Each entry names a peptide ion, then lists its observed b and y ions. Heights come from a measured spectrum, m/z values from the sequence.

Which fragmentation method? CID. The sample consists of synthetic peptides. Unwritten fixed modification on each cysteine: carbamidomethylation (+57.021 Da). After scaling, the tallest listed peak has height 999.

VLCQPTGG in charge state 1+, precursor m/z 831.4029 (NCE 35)
* 234.108=10 = y3
* 331.161=669 = y4
* 373.190=260 = b3
* 459.220=250 = y5
* 501.249=999 = b4
* 598.302=110 = b5
* 619.250=629 = y6
* 699.349=340 = b6
* 732.334=40 = y7
* 756.371=410 = b7

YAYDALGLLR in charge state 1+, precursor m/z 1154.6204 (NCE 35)
* 458.309=10 = y4
* 571.393=10 = y5
* 642.430=999 = y6
* 754.341=40 = b7
* 757.457=40 = y7
* 867.425=50 = b8
* 920.520=20 = y8
* 980.509=20 = b9
* 991.557=30 = y9

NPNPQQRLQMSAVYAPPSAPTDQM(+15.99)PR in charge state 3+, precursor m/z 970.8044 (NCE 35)
* 547.266=20 = y4
* 558.261=10 = y10(2+)
* 606.788=400 = y11(2+)
* 642.306=50 = y12(2+)
* 683.338=40 = b12(2+)
* 723.838=20 = y13(2+)
* 732.872=120 = b13(2+)
* 773.372=30 = y14(2+)
* 808.891=20 = y15(2+)
* 814.404=190 = b14(2+)
* 849.923=999 = b15(2+)
* 852.406=20 = y16(2+)
* 860.393=110 = y7
* 898.449=60 = b16(2+)
* 917.927=20 = y17(2+)
* 931.430=30 = y8
* 946.975=10 = b17(2+)
* 948.501=10 = b8
* 1018.462=30 = y9
* 1026.010=90 = b19(2+)
* 1076.560=20 = b9
* 1115.515=60 = y10
* 1116.549=40 = y20(2+)
* 1182.574=10 = b22(2+)
* 1212.568=839 = y11
* 1283.605=80 = y12
* 1294.632=10 = b11
* 1446.668=50 = y13
* 1464.738=20 = b13
* 1627.801=20 = b14
* 1698.838=180 = b15

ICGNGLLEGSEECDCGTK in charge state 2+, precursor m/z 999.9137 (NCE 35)
* 305.182=10 = y3
* 445.186=30 = b4
* 465.213=130 = y4
* 502.208=20 = b5
* 571.708=20 = y10(2+)
* 580.240=80 = y5
* 615.292=80 = b6
* 728.376=70 = b7
* 740.270=160 = y6
* 749.313=10 = y13(2+)
* 834.846=30 = y15(2+)
* 857.419=110 = b8
* 863.356=220 = y16(2+)
* 869.313=210 = y7
* 914.440=30 = b9
* 943.372=160 = y17(2+)
* 1085.387=150 = y9
* 1130.515=50 = b11
* 1142.409=999 = y10
* 1259.557=60 = b12
* 1271.451=679 = y11
* 1384.536=589 = y12
* 1419.588=20 = b13
* 1497.620=50 = y13
* 1534.615=70 = b14
* 1554.641=110 = y14
* 1668.684=20 = y15
* 1694.646=20 = b15
* 1725.705=90 = y16
* 1852.715=20 = b17

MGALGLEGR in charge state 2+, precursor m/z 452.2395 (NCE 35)
* 175.119=20 = y1
* 189.069=90 = b2
* 232.140=90 = y2
* 260.106=370 = b3
* 322.690=30 = y6(2+)
* 358.208=30 = y7(2+)
* 361.183=160 = y3
* 373.190=290 = b4
* 386.719=20 = y8(2+)
* 430.212=160 = b5
* 474.267=150 = y4
* 531.289=999 = y5
* 543.296=90 = b6
* 644.373=270 = y6
* 672.339=60 = b7
* 715.410=140 = y7
* 772.431=230 = y8

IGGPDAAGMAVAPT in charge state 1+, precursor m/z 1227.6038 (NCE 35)
* 582.288=20 = b7
* 639.310=40 = b8
* 770.350=60 = b9
* 841.387=110 = b10
* 940.456=390 = b11
* 1011.493=999 = b12
* 1057.498=30 = y12
* 1108.546=40 = b13

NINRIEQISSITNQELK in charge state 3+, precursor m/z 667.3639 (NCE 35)
* 228.134=12 = b2
* 260.197=62 = y2
* 389.239=75 = y3
* 423.240=37 = y7(2+)
* 434.735=112 = b7(2+)
* 466.756=50 = y8(2+)
* 491.277=300 = b8(2+)
* 498.278=25 = b4
* 510.272=75 = y9(2+)
* 517.298=100 = y4
* 534.793=549 = b9(2+)
* 566.814=75 = y10(2+)
* 578.309=150 = b10(2+)
* 611.362=50 = b5
* 631.341=537 = y5
* 634.852=262 = b11(2+)
* 685.375=462 = b12(2+)
* 732.389=999 = y6
* 740.405=50 = b6
* 742.397=50 = b13(2+)
* 751.907=25 = y13(2+)
* 806.426=125 = b14(2+)
* 829.957=37 = y14(2+)
* 845.473=287 = y7
* 868.464=162 = b7
* 870.947=287 = b15(2+)
* 886.979=137 = y15(2+)
* 927.489=824 = b16(2+)
* 932.505=337 = y8
* 943.521=12 = y16(2+)
* 981.548=100 = b8
* 1019.537=200 = y9
* 1068.580=62 = b9
* 1155.612=37 = b10
* 1268.696=25 = b11

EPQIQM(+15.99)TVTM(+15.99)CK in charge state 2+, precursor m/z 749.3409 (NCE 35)
* 307.143=310 = y2
* 451.693=30 = y7(2+)
* 454.179=300 = y3
* 515.722=40 = y8(2+)
* 555.227=999 = y4
* 572.264=40 = y9(2+)
* 596.304=30 = b5
* 636.293=280 = y10(2+)
* 654.295=150 = y5
* 684.820=60 = y11(2+)
* 755.343=130 = y6
* 902.378=430 = y7
* 943.455=20 = b8
* 1030.437=719 = y8
* 1044.503=30 = b9
* 1143.521=180 = y9
* 1191.538=30 = b10
* 1271.579=20 = y10

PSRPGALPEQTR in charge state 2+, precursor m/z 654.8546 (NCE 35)
* 276.167=11 = y2
* 341.193=250 = b3
* 388.724=11 = b8(2+)
* 404.225=185 = y3
* 436.235=11 = y8(2+)
* 438.246=22 = b4
* 484.762=33 = y9(2+)
* 495.267=22 = b5
* 517.275=43 = b10(2+)
* 533.268=54 = y4
* 562.812=109 = y10(2+)
* 566.305=54 = b6
* 567.799=43 = b11(2+)
* 606.328=54 = y11(2+)
* 630.321=217 = y5
* 679.389=185 = b7
* 743.405=65 = y6
* 776.441=22 = b8
* 814.442=33 = y7
* 871.463=33 = y8
* 905.484=282 = b9
* 968.516=999 = y9
* 1033.542=65 = b10
* 1134.590=54 = b11

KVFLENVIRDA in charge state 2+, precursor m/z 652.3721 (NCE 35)
* 205.082=10 = y2
* 228.171=80 = b2
* 361.183=260 = y3
* 375.239=80 = b3
* 408.714=10 = y7(2+)
* 415.742=10 = b7(2+)
* 472.284=20 = b8(2+)
* 474.267=370 = y4
* 488.323=110 = b4
* 538.790=30 = y9(2+)
* 550.335=539 = b9(2+)
* 573.336=210 = y5
* 588.325=20 = y10(2+)
* 607.848=589 = b10(2+)
* 617.366=270 = b5
* 687.378=549 = y6
* 731.409=30 = b6
* 816.421=539 = y7
* 830.477=130 = b7
* 929.505=430 = y8
* 943.561=170 = b8
* 1076.573=999 = y9
* 1099.662=10 = b9
* 1175.642=480 = y10

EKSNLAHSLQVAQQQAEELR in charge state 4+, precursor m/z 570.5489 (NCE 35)
* 175.119=30 = y1
* 258.145=20 = b2
* 260.805=10 = b7(3+)
* 273.648=30 = y4(2+)
* 288.203=90 = y2
* 309.166=60 = y5(2+)
* 327.510=20 = b9(3+)
* 345.177=10 = b3
* 370.196=20 = b10(3+)
* 373.196=80 = y6(2+)
* 390.704=10 = b7(2+)
* 403.219=60 = b11(3+)
* 417.246=130 = y3
* 426.898=390 = b12(3+)
* 437.225=160 = y7(2+)
* 459.220=10 = b4
* 469.584=310 = b13(3+)
* 490.762=20 = b9(2+)
* 501.254=110 = y8(2+)
* 512.271=619 = b14(3+)
* 536.773=40 = y9(2+)
* 546.288=539 = y4
* 554.791=999 = b10(2+)
* 578.636=200 = b16(3+)
* 586.307=120 = y10(2+)
* 604.325=350 = b11(2+)
* 607.659=20 = y16(3+)
* 617.325=799 = y5
* 621.650=100 = b17(3+)
* 639.844=649 = b12(2+)
* 645.673=30 = y17(3+)
* 664.664=90 = b18(3+)
* 674.684=20 = y18(3+)
* 702.359=130 = b19(3+)
* 703.873=649 = b13(2+)
* 706.878=20 = y12(2+)
* 745.384=340 = y6
* 750.394=30 = y13(2+)
* 767.902=190 = b14(2+)
* 780.400=20 = b7
* 818.924=30 = y14(2+)
* 831.932=160 = b15(2+)
* 867.432=40 = b8
* 873.442=150 = y7
* 968.006=20 = y17(2+)
* 996.493=30 = b18(2+)
* 1001.501=30 = y8

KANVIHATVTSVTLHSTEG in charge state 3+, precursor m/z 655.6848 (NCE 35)
* 205.082=49 = y2
* 332.200=171 = b6(2+)
* 367.719=122 = b7(2+)
* 372.680=24 = y7(2+)
* 393.162=49 = y4
* 413.251=49 = b4
* 418.243=317 = b8(2+)
* 465.730=49 = y9(2+)
* 467.777=414 = b9(2+)
* 516.254=98 = y10(2+)
* 518.301=439 = b10(2+)
* 526.335=171 = b5
* 530.221=268 = y5
* 561.817=439 = b11(2+)
* 565.788=73 = y11(2+)
* 611.351=439 = b12(2+)
* 616.312=146 = y12(2+)
* 643.305=999 = y6
* 663.394=98 = b6
* 718.417=268 = b14(2+)
* 720.360=73 = y14(2+)
* 734.431=73 = b7
* 744.352=609 = y7
* 776.902=49 = y15(2+)
* 786.946=390 = b15(2+)
* 826.436=24 = y16(2+)
* 830.462=268 = b16(2+)
* 835.478=98 = b8
* 843.421=292 = y8
* 880.986=829 = b17(2+)
* 883.458=122 = y17(2+)
* 918.976=463 = y18(2+)
* 930.453=341 = y9
* 934.547=122 = b9
* 945.508=98 = b18(2+)
* 1031.500=512 = y10
* 1035.595=24 = b10
* 1130.569=73 = y11
* 1231.616=73 = y12
* 1302.654=24 = y13